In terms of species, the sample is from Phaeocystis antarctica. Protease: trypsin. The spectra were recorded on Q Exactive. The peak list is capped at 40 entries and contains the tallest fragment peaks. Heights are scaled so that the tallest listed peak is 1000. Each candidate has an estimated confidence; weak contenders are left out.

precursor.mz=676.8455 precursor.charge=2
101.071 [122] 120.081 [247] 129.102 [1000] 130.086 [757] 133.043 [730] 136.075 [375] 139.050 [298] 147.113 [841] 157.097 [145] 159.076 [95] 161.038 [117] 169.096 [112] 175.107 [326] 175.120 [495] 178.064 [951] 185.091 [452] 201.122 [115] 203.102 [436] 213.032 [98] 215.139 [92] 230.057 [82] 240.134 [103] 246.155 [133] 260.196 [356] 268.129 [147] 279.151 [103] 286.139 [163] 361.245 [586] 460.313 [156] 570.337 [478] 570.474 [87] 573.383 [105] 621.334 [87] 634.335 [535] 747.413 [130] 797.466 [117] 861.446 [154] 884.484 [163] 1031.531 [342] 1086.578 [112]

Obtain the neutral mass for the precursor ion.
Neutral mass: 1351.676 Da; formula: (m/z − 1.00728) × 2.

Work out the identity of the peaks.
634.335 y6 | 175.120 y1 | 570.337 y6-CH4SO | 185.091 b2-H2O | 203.102 b2 | 1031.531 y10-H2O | 175.107 a2 | 286.139 b3-H2O | 861.446 y8 | 246.155 y2 | 747.413 y7 | 797.466 y8-CH4SO

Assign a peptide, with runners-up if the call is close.
TTTTSNLGM(ox)ALAR
Est. probability: 99%

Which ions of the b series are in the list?
b2.